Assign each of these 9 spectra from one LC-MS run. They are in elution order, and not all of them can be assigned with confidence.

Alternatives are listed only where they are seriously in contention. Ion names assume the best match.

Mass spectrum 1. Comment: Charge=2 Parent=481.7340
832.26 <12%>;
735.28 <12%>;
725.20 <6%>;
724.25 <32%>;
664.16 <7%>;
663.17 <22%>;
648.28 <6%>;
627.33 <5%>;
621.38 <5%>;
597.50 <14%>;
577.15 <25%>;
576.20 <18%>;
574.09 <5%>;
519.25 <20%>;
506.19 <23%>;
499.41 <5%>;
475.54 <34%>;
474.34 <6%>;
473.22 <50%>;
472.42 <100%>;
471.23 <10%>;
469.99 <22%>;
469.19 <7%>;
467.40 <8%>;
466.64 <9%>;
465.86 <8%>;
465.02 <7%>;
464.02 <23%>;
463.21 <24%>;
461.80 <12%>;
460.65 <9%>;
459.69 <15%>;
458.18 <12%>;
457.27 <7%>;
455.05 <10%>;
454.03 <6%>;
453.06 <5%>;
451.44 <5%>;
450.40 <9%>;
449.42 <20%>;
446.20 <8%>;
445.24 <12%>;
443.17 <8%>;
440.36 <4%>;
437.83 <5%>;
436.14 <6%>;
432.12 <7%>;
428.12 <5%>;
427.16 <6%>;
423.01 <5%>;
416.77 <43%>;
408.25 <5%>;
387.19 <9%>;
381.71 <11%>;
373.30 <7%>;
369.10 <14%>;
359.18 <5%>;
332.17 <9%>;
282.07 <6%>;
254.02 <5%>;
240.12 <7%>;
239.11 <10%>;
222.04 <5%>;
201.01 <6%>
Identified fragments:
519.25,y5
576.20,y6 +G
663.17,y7 +S
332.17,y7++
381.71,y8++ +V
201.01,b2 +EA
387.19,b4 +VS
282.07,b3-H2O
369.10,b4-H2O
359.18,a4
472.42,precursor-H2O++
664.16,y7 isotope
ID: EAVSGPM[+15.9949]AGK 0.45 / none of these 0.55

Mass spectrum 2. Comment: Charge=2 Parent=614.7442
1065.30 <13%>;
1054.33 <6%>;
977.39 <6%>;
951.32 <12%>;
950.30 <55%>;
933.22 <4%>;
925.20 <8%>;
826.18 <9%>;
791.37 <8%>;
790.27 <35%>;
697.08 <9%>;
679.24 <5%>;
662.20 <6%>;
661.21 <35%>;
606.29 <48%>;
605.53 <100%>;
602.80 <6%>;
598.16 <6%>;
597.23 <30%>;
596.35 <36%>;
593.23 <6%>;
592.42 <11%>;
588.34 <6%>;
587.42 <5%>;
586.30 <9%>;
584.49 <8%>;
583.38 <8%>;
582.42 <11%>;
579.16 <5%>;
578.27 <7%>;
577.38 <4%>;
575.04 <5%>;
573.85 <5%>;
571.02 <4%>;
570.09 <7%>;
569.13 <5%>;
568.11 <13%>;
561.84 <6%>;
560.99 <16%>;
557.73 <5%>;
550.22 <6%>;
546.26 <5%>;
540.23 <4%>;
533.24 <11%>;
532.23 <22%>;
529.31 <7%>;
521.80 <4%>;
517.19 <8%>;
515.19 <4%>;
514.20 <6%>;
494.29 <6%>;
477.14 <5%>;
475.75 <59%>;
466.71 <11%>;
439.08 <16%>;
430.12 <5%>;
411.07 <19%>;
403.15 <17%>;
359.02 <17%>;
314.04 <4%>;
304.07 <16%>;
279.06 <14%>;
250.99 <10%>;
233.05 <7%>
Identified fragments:
304.07,y2 +ER
403.15,y3 +V
532.23,y4 +E
661.21,y5 +E
790.27,y6 +E
950.30,y7 +C[+57.0215]
475.75,y7++
1065.30,y8 +D
279.06,b2 +YD
439.08,b3 +C[+57.0215]
568.11,b4 +E
697.08,b5 +E
826.18,b6 +E
925.20,b7 +V
1054.33,b8 +E
514.20,y4-H2O
933.22,y7-NH3
466.71,y7-H2O++
550.22,b4-H2O
679.24,b5-H2O
250.99,a2
411.07,a3
605.53,precursor-H2O++
569.13,b4 isotope
662.20,y5 isotope
791.37,y6 isotope
951.32,y7 isotope
ID: YDC[+57.0215]EEEVER 0.99
Mods: carbamidomethylation on C3; Elemental formula: C49H73N13O22S; Precursor error: +2.0 ppm; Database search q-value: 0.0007; Peptide ends: one end was not made by the enzyme

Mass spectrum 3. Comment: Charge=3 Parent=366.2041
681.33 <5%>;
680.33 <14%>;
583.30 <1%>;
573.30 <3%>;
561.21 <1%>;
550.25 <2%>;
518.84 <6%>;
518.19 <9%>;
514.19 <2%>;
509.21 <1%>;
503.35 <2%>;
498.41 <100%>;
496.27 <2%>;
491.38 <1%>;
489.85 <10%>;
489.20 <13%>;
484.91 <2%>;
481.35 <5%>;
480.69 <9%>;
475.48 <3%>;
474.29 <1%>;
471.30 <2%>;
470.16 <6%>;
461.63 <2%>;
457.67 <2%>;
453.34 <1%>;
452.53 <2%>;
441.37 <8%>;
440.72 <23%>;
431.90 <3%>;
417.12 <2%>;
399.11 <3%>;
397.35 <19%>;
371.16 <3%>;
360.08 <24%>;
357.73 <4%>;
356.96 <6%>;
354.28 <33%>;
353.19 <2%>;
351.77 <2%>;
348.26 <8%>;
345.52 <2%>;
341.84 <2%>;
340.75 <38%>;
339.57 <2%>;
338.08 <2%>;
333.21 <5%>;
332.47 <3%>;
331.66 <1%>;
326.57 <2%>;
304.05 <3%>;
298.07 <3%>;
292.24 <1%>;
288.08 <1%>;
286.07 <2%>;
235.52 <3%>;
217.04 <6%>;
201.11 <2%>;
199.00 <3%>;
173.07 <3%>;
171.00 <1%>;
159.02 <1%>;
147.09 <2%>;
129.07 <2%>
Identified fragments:
333.21,y3 +SVK
470.16,y4 +H
680.33,y6 +PL
340.75,y6++
397.35,y7++ +L
440.72,y8++ +S
498.41,y9++ +N[+0.9840]
217.04,b2 +TN[+0.9840]
304.05,b3 +S
417.12,b4 +L
514.19,b5 +P
489.20,y9-H2O++
199.00,b2-H2O
399.11,b4-H2O
360.08,precursor-H2O+++
471.30,y4 isotope
681.33,y6 isotope
ID: TN[+0.9840]SLPLHSVK 0.99
Mods: deamidation on N2; Elemental formula: C48H81N13O16; Precursor error: -1.8 ppm; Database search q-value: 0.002

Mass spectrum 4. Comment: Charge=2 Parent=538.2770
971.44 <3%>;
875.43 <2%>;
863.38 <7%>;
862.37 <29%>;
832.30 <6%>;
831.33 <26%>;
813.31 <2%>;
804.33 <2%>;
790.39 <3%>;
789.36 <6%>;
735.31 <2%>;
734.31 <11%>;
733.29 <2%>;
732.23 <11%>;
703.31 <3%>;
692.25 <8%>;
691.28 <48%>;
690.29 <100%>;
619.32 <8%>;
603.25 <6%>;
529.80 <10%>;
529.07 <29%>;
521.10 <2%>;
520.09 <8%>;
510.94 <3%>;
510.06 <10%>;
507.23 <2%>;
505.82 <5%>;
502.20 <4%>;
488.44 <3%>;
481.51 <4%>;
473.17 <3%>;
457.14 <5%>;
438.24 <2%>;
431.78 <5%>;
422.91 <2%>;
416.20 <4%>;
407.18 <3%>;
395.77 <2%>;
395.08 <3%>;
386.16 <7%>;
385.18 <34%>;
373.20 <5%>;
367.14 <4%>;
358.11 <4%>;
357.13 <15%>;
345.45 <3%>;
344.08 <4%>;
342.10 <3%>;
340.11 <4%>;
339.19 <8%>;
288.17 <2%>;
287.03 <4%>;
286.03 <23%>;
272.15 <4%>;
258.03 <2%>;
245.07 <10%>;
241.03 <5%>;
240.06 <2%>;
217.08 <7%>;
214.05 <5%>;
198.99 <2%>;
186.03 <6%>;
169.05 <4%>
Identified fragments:
272.15,y2 +PR
373.20,y3 +T
502.20,y4 +E
603.25,y5 +T
732.23,y6 +E
831.33,y7 +V
245.07,b2 +LM
344.08,b3 +V
473.17,b4 +E
703.31,b6 +TE
804.33,b7 +T
813.31,y7-H2O
217.08,a2
529.07,precursor-H2O++
733.29,y6 isotope
832.30,y7 isotope
ID: LMVETETPR 0.99
Mods: none; Elemental formula: C45H78N12O16S; Precursor error: +1.4 ppm; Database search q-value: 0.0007; Peptide ends: one end was not made by the enzyme

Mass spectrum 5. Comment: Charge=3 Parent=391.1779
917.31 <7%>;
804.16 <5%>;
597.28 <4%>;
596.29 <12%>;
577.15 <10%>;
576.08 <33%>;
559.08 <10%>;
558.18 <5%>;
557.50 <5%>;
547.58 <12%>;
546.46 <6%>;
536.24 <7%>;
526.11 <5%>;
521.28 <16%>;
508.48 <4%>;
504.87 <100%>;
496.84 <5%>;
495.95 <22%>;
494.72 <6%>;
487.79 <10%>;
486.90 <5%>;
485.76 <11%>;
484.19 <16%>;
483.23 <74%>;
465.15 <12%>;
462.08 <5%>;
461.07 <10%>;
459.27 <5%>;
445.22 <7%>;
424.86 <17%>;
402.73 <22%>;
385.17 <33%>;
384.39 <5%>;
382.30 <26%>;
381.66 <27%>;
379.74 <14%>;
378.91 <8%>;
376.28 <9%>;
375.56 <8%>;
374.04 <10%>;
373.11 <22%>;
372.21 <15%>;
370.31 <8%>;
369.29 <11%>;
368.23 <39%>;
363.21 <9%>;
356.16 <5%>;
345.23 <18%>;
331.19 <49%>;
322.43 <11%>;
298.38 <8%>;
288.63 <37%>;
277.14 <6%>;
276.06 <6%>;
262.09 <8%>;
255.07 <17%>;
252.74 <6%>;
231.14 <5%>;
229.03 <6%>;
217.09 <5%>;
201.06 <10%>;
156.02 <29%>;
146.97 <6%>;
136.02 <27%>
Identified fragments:
156.02,y1 +H
255.07,y2 +V
368.23,y3 +I
483.23,y4 +D
596.29,y5 +L
356.16,y6++ +D
424.86,y7++ +H
504.87,y8++ +C[+57.0215]
461.07,b3 +YC[+57.0215]H
231.14,b3++
576.08,b4 +D
288.63,b4++
345.23,b5++ +L
804.16,b6 +D
402.73,b6++
917.31,b7 +I
459.27,b7++
465.15,y4-H2O
558.18,b4-H2O
385.17,precursor-H2O+++
136.02,imm(Y)
369.29,y3 isotope
484.19,y4 isotope
577.15,b4 isotope
597.28,y5 isotope
ID: YC[+57.0215]HDLDIVH 0.99
Mods: carbamidomethylation on C2; Elemental formula: C51H74N14O16S; Precursor error: -0.8 ppm; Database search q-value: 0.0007; Peptide ends: one end was not made by the enzyme

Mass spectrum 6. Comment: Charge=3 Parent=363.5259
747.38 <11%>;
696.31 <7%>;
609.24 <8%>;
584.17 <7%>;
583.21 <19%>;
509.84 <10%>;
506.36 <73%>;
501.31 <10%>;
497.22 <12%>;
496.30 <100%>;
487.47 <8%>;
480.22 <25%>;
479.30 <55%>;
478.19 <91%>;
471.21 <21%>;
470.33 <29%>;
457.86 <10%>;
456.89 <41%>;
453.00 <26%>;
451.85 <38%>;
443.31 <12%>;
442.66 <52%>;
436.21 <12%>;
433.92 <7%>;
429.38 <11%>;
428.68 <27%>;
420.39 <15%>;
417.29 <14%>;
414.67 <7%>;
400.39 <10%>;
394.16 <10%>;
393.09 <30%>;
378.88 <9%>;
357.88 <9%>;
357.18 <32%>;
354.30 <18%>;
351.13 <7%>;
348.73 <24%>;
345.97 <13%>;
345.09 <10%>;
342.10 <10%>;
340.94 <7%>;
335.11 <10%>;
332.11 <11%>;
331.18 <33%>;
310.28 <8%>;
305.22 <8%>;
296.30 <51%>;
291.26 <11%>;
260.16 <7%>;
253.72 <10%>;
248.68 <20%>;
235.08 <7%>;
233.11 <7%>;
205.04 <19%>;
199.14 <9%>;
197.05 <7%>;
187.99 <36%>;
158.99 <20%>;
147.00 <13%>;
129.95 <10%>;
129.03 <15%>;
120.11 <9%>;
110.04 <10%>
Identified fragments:
147.00,y1 +K
496.30,b4
248.68,b4++
583.21,b5 +S
357.88,b6++ +M
414.67,b7++ +I
696.31,b6-H2O
497.22,b4 isotope
584.17,b5 isotope
ID: QPRNSMINK selected as M+1 0.35 / ELDWSTPLK 0.05 / none of these 0.60

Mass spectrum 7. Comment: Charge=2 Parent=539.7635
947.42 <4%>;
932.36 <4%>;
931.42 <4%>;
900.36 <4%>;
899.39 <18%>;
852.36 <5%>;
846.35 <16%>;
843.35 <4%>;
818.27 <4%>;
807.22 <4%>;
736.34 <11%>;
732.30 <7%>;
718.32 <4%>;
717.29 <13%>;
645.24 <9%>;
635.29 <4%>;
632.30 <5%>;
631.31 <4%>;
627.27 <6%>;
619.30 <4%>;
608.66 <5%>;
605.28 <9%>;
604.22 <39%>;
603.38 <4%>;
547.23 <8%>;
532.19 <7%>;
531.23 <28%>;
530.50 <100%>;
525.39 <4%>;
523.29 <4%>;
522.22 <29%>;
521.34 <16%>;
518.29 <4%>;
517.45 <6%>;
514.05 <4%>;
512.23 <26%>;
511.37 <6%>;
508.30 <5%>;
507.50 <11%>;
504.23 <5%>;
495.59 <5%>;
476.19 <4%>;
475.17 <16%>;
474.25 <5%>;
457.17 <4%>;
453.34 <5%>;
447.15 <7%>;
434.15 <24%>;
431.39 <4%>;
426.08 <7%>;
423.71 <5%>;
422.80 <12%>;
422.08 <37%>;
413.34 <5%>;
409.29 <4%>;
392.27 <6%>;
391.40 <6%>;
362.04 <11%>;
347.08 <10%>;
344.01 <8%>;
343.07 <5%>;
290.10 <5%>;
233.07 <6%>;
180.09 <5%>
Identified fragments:
290.10,y2 +N[+0.9840]R
347.08,y3 +G
434.15,y4 +S
547.23,y5 +L
604.22,y6 +G
717.29,y7 +I
846.35,y8 +E
947.42,y9 +T
233.07,b2 +MT
362.04,b3 +E
475.17,b4 +I
532.19,b5 +G
645.24,b6 +L
732.30,b7 +S
344.01,b3-H2O
457.17,b4-H2O
627.27,b6-H2O
447.15,a4
530.50,precursor-H2O++
476.19,b4 isotope
605.28,y6 isotope
718.32,y7 isotope
ID: MTEIGLSGN[+0.9840]R 0.98
Mods: deamidation on N9; Elemental formula: C43H75N13O17S; Precursor error: -0.0 ppm; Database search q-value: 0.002

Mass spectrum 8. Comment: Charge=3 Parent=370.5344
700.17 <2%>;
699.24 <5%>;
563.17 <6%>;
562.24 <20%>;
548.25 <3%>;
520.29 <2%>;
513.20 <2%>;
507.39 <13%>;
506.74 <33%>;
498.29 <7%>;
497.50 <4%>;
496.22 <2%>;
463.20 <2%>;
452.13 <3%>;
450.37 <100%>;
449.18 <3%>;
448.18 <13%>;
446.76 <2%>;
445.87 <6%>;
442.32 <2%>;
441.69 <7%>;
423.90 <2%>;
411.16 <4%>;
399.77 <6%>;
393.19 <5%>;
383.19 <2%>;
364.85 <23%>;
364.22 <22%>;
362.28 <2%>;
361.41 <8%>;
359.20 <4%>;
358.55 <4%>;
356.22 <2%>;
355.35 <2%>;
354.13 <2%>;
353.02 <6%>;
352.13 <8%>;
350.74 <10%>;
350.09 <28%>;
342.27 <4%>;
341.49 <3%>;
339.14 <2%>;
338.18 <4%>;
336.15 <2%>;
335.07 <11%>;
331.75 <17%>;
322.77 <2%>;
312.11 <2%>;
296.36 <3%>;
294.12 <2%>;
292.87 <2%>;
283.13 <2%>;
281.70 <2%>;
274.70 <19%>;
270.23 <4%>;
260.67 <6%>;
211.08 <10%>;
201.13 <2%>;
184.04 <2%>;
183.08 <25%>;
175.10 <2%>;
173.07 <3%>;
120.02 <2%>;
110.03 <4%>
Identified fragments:
335.07,y2 +C[+57.0215]R
448.18,y3 +I
562.24,y4 +N
281.70,y4++
699.24,y5 +H
350.09,y5++
399.77,y6++ +V
450.37,y7++ +T
506.74,y8++ +I
211.08,b2 +PI
312.11,b3 +T
411.16,b4 +V
548.25,b5 +H
274.70,b5++
331.75,b6++ +N
393.19,b4-H2O
183.08,a2
364.85,precursor-H2O+++
110.03,imm(H)
449.18,y3 isotope
563.17,y4 isotope
700.17,y5 isotope
ID: PITVHNIC[+57.0215]R 0.99
Mods: carbamidomethylation on C8; Elemental formula: C47H80N16O13S; Precursor error: +0.2 ppm; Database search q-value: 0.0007; Peptide ends: one end was not made by the enzyme

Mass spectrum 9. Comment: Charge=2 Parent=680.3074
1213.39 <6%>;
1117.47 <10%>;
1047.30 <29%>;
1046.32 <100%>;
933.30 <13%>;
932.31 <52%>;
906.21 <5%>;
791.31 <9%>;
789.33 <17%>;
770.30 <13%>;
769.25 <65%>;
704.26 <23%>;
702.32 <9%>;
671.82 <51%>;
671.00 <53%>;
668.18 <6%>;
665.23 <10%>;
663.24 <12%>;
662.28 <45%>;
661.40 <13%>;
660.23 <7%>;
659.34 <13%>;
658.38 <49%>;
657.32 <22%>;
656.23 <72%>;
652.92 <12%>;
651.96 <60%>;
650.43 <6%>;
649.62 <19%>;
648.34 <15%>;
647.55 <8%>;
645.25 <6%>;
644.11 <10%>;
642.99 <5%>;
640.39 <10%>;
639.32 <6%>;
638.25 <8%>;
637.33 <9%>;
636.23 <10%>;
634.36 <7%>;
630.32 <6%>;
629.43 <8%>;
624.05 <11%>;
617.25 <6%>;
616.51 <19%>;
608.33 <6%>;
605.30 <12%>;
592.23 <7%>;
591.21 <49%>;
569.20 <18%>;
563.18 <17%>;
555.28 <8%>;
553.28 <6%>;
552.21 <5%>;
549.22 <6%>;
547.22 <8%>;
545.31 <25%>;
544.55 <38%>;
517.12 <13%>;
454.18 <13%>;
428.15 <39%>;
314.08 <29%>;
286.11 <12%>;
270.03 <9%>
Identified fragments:
454.18,y3 +FC[+57.0215]K
569.20,y4 +D
656.23,y5 +S
769.25,y6 +I
932.31,y7 +Y
1046.32,y8 +N
617.25,y9++ +W
314.08,b2 +[+26.0157]-TW
428.15,b3 +N
591.21,b4 +Y
704.26,b5 +I
791.31,b6 +S
906.21,b7 +D
1213.39,b9 +FC[+57.0215]
552.21,y4-NH3
286.11,a2
563.18,a4
671.00,precursor-H2O++
592.23,b4 isotope
657.32,y5 isotope
770.30,y6 isotope
933.30,y7 isotope
1047.30,y8 isotope
ID: [+26.0157]-TWNYISDFC[+57.0215]K 0.90
Mods: an acetaldehyde adduct on the N-terminus and carbamidomethylation on C9; Precursor error: +2.7 ppm; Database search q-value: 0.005

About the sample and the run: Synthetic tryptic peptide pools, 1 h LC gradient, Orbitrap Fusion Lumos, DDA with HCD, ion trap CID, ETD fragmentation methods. Ions fragmented via CID. Expect fragment mass errors of up to 0.5 m/z. The sample consists of synthetic peptides.